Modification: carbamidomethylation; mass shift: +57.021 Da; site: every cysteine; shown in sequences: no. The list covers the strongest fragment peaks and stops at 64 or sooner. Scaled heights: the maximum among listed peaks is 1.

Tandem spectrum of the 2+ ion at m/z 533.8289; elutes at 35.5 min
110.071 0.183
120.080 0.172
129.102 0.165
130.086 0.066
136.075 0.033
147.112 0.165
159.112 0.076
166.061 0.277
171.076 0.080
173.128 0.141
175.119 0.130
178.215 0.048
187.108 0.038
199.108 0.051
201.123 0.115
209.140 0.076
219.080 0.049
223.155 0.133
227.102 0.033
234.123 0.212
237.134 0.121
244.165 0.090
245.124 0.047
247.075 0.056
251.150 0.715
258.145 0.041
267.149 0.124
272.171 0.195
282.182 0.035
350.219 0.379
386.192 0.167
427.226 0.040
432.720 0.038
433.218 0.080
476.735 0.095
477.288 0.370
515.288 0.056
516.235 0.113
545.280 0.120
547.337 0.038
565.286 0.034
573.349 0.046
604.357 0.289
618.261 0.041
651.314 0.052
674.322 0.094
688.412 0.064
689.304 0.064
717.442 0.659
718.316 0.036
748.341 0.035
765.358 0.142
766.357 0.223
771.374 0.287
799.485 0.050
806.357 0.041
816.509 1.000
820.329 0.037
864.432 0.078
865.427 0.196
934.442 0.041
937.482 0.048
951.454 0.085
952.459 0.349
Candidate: IHVLGFRPK
Estimated confidence: 99%
Also possible: none
Modified residues: none
Elemental formula: C51H83N15O10
Theoretical neutral mass: 1065.6447 Da
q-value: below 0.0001
Protein's organism: Homo sapiens
Precursor neutral mass: 1065.643 Da
Order taken from the database: F6-R7
Annotated peaks: 110.071 [imm H], 120.080 [imm F], 129.102 [y1-18], 130.086 [y1-17], 147.112 [y1], 209.140 [HV-28 internal], 223.155 [a2], 237.134 [HV internal], 244.165 [y2], 251.150 [b2], 350.219 [b3], 477.288 [y8(2+)], 547.337 [y4], 604.357 [y5], 717.442 [y6], 799.485 [y7-17], 816.509 [y7]

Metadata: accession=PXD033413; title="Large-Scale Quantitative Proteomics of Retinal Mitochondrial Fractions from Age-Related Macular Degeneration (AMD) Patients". The sample was prepared from Homo sapiens. Sample details: material: retinal pigment epithelium, organelle-enriched fraction; clinical group: early AMD (Minnesota Grading System stage 2). enzyme=trypsin. For these measurements the instrument was Orbitrap Fusion Lumos.